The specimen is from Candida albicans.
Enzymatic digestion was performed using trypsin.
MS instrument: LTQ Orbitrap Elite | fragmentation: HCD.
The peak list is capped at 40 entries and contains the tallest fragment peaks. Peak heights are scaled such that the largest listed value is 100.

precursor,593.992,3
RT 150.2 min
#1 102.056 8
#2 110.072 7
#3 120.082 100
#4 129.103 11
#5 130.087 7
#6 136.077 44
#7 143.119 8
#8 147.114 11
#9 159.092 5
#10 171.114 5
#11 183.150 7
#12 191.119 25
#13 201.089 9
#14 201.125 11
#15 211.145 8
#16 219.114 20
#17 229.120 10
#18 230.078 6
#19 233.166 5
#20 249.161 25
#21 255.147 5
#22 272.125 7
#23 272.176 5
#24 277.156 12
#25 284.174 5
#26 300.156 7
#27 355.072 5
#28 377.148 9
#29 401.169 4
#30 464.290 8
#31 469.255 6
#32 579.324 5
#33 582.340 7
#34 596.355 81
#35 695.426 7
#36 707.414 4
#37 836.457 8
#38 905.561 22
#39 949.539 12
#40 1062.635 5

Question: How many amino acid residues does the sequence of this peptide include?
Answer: Residues: 16.

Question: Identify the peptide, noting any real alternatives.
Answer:
#1 FAVEAAEILEKDFGIK - firm

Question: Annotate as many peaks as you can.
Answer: E immonium at 102.056, F immonium at 120.082, y1-H2O at 129.103, y1-NH3 at 130.087, y1 at 147.114, a2 at 191.119, b2 at 219.114, internal-EAA at 272.125, internal-AVE at 300.156, internal-EAAE at 401.169, y4 at 464.290, y6 at 707.414, y7 at 836.457, y8 at 949.539, y9 at 1062.635

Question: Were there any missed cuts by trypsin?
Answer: Number missed: 1, directly after K11.

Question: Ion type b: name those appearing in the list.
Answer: b2.

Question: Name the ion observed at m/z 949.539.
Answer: m/z 949.539, ion y8, the last 8 residues (LEKDFGIK), charge 1+.

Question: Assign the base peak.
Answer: The peak at m/z 120.082 is assigned to F immonium, which represents the immonium ion of phenylalanine.